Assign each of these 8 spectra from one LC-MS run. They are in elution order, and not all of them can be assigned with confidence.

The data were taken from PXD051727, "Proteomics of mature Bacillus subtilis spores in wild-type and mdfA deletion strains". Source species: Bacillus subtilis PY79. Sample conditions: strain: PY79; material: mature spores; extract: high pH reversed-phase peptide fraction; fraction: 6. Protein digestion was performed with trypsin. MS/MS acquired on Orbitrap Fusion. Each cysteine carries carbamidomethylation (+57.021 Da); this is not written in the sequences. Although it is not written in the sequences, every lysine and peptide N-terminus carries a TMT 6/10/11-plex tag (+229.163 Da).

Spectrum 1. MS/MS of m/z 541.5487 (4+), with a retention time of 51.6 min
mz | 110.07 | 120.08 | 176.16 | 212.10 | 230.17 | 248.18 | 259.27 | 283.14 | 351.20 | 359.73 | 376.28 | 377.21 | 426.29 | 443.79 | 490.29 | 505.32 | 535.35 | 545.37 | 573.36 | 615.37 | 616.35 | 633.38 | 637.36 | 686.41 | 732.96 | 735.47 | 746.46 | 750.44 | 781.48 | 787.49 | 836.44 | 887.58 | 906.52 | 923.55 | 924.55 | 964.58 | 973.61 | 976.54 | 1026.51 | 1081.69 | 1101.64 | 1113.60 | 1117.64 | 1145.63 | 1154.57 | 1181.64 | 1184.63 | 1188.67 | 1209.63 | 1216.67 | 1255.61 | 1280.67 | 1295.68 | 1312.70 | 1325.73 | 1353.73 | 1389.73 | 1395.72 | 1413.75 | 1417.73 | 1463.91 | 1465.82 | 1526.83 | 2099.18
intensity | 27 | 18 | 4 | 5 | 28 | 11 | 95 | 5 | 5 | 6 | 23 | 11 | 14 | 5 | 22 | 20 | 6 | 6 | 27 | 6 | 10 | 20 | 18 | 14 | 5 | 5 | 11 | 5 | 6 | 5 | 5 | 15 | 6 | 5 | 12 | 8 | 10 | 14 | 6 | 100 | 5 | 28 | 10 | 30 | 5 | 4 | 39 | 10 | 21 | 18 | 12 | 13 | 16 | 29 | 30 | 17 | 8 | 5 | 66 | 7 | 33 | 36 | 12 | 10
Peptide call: unidentified

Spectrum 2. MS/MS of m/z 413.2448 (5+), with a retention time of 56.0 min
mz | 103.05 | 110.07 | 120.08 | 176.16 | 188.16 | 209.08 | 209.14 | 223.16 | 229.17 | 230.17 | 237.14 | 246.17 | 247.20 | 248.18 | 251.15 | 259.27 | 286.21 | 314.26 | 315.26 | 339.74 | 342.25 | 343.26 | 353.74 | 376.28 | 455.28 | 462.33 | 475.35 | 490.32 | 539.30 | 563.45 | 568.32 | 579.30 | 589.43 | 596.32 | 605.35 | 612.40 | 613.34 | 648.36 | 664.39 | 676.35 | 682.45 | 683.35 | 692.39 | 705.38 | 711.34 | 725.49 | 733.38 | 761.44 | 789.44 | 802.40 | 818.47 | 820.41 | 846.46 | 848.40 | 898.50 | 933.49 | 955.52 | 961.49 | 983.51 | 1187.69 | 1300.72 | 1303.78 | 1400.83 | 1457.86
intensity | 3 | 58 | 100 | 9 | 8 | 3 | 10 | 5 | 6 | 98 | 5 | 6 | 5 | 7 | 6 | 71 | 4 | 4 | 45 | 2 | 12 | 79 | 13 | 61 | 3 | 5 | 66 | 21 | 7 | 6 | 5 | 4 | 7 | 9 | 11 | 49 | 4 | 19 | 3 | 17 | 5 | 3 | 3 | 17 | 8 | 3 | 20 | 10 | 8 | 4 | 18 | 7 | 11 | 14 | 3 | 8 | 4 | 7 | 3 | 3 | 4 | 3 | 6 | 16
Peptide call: LFN[Deamidated]GPVRGEHLHVK
Match confidence: very likely, 90%
Explained intensity: 65%
Backbone bonds with an ion: 9 of 13
Annotated peaks: 110.07 [imm. H] | 120.08 [imm. F] | 209.14 [int HV-CO] | 223.16 [int HL-CO] | 230.17 [intact tag] | 237.14 [int HV] | 251.15 [int HL] | 315.26 [a1] | 343.26 [b1] | 376.28 [y1] | 462.33 [a2] | 475.35 [y2] | 490.32 [b2] | 539.30 [int PVRGE] | 605.35 [b3] | 612.40 [y3] | 676.35 [int PVRGEH] | 725.49 [y4] | 1187.69 [y8-NH3] | 1303.78 [y9] | 1400.83 [y10] | 1457.86 [y11]

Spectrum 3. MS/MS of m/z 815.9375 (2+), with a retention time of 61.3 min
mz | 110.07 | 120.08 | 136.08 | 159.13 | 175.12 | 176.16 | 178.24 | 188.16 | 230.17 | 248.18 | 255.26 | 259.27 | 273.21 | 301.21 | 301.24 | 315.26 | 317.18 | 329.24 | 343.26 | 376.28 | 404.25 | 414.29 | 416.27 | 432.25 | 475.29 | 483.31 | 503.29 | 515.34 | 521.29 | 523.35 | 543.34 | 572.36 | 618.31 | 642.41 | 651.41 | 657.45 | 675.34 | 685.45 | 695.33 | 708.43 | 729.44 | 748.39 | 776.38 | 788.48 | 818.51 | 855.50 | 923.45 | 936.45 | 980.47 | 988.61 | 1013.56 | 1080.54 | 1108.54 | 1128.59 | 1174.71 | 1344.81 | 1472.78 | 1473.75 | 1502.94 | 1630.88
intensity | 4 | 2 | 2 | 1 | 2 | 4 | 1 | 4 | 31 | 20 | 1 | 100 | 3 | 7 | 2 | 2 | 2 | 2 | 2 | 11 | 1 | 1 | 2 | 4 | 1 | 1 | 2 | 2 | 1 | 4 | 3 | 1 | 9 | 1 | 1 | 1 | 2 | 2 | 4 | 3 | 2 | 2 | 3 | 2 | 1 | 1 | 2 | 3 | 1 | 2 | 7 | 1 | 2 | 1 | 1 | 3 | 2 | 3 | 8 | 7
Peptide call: AMAN[Deamidated]GTFGQFK
Match confidence: near certain, 99%
Explained intensity: 36%
Backbone bonds with an ion: 10 of 10
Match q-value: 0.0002
Annotated peaks: 120.08 [imm. F] | 230.17 [intact tag] | 273.21 [a1] | 301.21 [b1] | 376.28 [y1] | 404.25 [a2] | 432.25 [b2] | 475.29 [a3] | 503.29 [b3] | 523.35 [y2] | 618.31 [b4] | 651.41 [y3] | 675.34 [b5] | 708.43 [y4] | 748.39 [a6] | 776.38 [b6] | 855.50 [y5] | 923.45 [b7] | 980.47 [b8] | 1013.56 [y7] | 1080.54 [a9] | 1108.54 [b9] | 1128.59 [y8] | 1630.88 [precursor]

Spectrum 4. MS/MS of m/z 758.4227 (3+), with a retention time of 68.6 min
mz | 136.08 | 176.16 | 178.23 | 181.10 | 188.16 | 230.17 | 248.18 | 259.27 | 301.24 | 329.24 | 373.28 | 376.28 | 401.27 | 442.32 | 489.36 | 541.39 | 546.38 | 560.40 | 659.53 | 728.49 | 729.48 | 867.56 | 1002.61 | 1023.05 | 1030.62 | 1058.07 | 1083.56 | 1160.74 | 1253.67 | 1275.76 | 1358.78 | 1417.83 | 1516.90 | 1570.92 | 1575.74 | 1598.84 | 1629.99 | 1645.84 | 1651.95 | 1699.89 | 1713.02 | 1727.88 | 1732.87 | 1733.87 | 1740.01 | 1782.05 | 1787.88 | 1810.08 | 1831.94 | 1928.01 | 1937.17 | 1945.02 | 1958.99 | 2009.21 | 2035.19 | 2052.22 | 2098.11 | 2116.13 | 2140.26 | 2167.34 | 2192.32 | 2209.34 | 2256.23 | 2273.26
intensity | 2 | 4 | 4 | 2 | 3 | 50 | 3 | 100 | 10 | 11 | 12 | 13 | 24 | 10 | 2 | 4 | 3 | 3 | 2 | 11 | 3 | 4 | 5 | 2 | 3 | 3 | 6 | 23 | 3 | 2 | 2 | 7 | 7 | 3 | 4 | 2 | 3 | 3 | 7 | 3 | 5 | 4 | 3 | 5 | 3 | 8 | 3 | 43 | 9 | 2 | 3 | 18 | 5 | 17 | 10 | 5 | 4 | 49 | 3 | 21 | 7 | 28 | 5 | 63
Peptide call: VIVSTYQAVSGAGNEAVK plus a sodium ion in place of a proton (+21.982 Da), site not determined
Match confidence: very likely, 90%
Annotated peaks: 136.08 [imm. Y] | 230.17 [intact tag] | 301.24 [a1] | 329.24 [b1] | 376.28 [y1] | 442.32 [b2] | 541.39 [b3] | 546.38 [y3] | 1083.56 [y9] | 1253.67 [y11] | 1645.84 [y14] | 1699.89 [a15] | 1727.88 [b15] | 1732.87 [y15] | 1733.87 [y15 isotope] | 1831.94 [y16] | 1928.01 [y17-NH3] | 1945.02 [y17] | 2273.26 [precursor]

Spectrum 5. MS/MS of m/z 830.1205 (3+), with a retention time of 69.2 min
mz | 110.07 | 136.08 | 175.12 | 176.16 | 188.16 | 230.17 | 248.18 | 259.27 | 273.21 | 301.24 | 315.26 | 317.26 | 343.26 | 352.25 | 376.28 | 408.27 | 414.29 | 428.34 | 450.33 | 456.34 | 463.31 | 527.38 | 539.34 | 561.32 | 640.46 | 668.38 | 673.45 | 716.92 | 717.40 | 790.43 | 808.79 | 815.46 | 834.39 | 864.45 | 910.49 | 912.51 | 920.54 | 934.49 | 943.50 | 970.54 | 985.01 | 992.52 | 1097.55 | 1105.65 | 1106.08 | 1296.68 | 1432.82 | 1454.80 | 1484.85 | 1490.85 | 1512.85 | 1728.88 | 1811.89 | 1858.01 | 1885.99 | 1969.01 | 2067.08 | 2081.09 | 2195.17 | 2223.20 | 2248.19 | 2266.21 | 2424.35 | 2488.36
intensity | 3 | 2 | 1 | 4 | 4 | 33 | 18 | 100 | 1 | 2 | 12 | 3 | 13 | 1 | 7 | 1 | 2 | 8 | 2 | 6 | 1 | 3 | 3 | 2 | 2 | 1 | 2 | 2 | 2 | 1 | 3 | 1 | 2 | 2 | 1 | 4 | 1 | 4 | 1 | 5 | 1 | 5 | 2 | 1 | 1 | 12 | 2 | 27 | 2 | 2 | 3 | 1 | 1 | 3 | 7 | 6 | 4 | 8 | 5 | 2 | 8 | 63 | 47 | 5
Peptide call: LIM[Oxidation]GTSADYKPFEYK and a sodium ion in place of a proton (+21.982 Da), position not fixed by the fragments
Match confidence: likely, 75%
Runners-up: anything else (long shot, 25%)
Annotated peaks: 136.08 [imm. Y] | 230.17 [intact tag] | 315.26 [a1] | 343.26 [b1] | 376.28 [y1] | 428.34 [a2] | 456.34 [b2] | 539.34 [y2] | 668.38 [y3] | 716.92 [y7++] | 808.79 [precursor-CH4SO+++] | 815.46 [y4] | 864.45 [y10++] | 912.51 [y5] | 934.49 [y12-H2O++] | 943.50 [y12++] | 992.52 [b8-CH4SO] | 1432.82 [y7] | 1512.85 [b10-CH4SO] | 1885.99 [y12] | 1969.01 [y13-CH4SO] | 2488.36 [precursor]

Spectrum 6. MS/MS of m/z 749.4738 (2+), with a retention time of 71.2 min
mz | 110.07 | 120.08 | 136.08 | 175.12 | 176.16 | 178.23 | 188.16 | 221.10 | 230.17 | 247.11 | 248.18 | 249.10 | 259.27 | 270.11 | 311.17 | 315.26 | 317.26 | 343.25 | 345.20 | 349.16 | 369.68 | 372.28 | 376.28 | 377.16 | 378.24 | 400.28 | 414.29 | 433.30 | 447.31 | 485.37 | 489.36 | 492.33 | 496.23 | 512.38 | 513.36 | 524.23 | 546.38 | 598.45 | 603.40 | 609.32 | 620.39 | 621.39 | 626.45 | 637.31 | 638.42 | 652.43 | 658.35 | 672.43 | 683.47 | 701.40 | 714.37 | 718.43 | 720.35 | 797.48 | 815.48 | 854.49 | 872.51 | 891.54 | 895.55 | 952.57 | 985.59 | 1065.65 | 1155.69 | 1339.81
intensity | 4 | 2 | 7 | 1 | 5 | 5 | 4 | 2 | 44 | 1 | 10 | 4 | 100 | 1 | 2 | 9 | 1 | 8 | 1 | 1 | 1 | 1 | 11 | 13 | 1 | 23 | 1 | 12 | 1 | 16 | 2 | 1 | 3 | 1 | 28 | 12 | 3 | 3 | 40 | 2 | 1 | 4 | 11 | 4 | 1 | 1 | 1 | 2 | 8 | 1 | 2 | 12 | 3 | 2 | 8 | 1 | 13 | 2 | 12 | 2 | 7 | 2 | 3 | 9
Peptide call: IGIIGPN[Deamidated]GIGK
Match confidence: near certain, 99%
Explained intensity: 56%
Backbone bonds with an ion: 10 of 10
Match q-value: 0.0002
Annotated peaks: 230.17 [intact tag] | 270.11 [int GPN[Deamidated]] | 315.26 [a1] | 343.25 [b1] | 372.28 [a2] | 376.28 [y1] | 400.28 [b2] | 433.30 [y2] | 485.37 [a3] | 513.36 [b3] | 546.38 [y3] | 598.45 [a4] | 603.40 [y4] | 626.45 [b4] | 683.47 [b5] | 701.40 [y5-NH3] | 718.43 [y5] | 815.48 [y6] | 872.51 [y7] | 895.55 [b7] | 952.57 [b8] | 985.59 [y8] | 1065.65 [b9] | 1155.69 [y10]

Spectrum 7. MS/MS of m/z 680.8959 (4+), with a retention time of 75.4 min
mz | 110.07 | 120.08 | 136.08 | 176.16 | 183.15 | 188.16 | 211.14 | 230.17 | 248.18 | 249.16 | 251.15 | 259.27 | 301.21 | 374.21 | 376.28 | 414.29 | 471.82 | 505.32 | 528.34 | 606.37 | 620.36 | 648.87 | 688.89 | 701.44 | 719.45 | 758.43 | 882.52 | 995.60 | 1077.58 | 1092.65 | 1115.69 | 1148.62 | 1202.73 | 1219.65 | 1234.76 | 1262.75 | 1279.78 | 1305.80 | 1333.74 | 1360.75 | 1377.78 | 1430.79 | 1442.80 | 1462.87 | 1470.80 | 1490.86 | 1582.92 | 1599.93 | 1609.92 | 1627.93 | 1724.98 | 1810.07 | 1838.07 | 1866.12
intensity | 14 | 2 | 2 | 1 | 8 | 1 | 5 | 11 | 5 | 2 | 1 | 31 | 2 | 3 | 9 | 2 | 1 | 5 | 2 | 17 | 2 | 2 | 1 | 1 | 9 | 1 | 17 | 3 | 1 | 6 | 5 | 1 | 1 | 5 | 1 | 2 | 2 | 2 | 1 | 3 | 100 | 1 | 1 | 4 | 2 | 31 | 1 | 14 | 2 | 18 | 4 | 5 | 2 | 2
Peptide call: ALNTEKFDIHPIYITEK with an M+1 precursor
Match confidence: near certain, 99%
Explained intensity: 82%
Backbone bonds with an ion: 15 of 16
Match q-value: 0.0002
Annotated peaks: 110.07 [imm. H] | 120.08 [imm. F] | 136.08 [imm. Y] | 183.15 [int PI-CO] | 211.14 [int PI] | 230.17 [intact tag] | 251.15 [int IH] | 301.21 [b1] | 374.21 [int PIY] | 376.28 [y1] | 414.29 [b2] | 505.32 [y2] | 528.34 [b3] | 606.37 [y3] | 620.36 [int KFD] | 701.44 [y4-H2O] | 719.45 [y4] | 758.43 [b5] | 882.52 [y5] | 995.60 [y6] | 1092.65 [y7] | 1115.69 [b6] | 1234.76 [a7] | 1262.75 [b7] | 1360.75 [b8-NH3] | 1377.78 [b8] | 1462.87 [a9] | 1490.86 [b9] | 1599.93 [a10] | 1609.92 [b10-H2O] | 1627.93 [b10] | 1724.98 [b11] | 1810.07 [a12] | 1838.07 [b12]

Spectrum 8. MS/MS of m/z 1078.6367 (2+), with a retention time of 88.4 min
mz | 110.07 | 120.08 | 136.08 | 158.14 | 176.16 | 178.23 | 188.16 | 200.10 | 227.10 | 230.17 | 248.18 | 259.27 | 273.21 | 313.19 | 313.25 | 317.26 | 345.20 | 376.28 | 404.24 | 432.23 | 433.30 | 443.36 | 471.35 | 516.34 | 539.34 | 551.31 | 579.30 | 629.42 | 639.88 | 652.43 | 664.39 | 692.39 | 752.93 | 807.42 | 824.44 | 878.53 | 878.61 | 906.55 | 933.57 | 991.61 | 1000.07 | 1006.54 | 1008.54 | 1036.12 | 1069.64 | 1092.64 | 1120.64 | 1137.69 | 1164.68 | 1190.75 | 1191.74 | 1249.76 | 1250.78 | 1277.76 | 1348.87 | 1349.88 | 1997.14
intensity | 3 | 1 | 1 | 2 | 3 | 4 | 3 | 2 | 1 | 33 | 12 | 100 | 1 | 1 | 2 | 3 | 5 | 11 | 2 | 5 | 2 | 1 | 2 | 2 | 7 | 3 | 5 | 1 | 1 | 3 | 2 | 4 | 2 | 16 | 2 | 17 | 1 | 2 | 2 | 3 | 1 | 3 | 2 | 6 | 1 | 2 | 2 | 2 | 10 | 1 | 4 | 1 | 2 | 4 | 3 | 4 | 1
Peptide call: DSFLDKLPELYK with an M+1 precursor
Match confidence: near certain, 99%
Explained intensity: 43%
Backbone bonds with an ion: 10 of 11
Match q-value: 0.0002
Annotated peaks: 120.08 [imm. F] | 136.08 [imm. Y] | 230.17 [intact tag] | 345.20 [b1] | 376.28 [y1] | 404.24 [a2] | 432.23 [b2] | 539.34 [y2] | 551.31 [a3] | 579.30 [b3] | 652.43 [y3] | 664.39 [a4] | 692.39 [b4] | 807.42 [b5] | 878.53 [y5] | 991.61 [y6] | 1164.68 [b6] | 1277.76 [b7] | 1348.87 [y7] | 1349.88 [y7 isotope]